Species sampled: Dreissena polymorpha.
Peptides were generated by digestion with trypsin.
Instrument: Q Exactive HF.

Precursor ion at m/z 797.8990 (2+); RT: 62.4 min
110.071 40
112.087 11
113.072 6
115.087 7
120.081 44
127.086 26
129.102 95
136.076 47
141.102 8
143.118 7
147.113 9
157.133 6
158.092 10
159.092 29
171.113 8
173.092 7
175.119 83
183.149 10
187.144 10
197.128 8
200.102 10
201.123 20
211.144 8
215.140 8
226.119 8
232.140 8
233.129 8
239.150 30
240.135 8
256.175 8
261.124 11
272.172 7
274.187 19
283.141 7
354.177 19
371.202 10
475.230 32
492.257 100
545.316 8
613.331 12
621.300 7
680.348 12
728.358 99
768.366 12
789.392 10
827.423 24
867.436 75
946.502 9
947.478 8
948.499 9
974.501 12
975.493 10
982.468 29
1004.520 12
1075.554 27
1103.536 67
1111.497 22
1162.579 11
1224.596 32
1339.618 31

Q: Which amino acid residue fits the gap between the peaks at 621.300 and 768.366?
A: The separation is 147.066, consistent with phenylalanine (F) at residue mass 147.068.

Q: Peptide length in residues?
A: Peptide length = 13 residues.

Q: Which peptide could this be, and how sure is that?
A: VRDLEDVFEPYGR - almost certain, 99%

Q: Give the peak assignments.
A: 112.087 = imm(R-NH3) | 120.081 = imm(F) | 136.076 = imm(Y) | 158.092 = y1-NH3 | 175.119 = y1 | 232.140 = y2 | 233.129 = PY-CO internal | 239.150 = b2-NH3 | 256.175 = b2 | 261.124 = PY internal | 354.177 = b3-NH3 | 371.202 = b3 | 475.230 = y4-NH3 | 492.257 = y4 | 613.331 = b5 | 621.300 = y5 | 728.358 = b6 | 768.366 = y6 | 789.392 = precursor-NH3++ | 827.423 = b7 | 867.436 = y7 | 946.502 = a8 | 974.501 = b8 | 982.468 = y8 | 1103.536 = b9 | 1111.497 = y9 | 1224.596 = y10 | 1339.618 = y11

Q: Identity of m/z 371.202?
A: m/z 371.202 is due to b3, that is, the first 3 residues (VRD), charge 1+.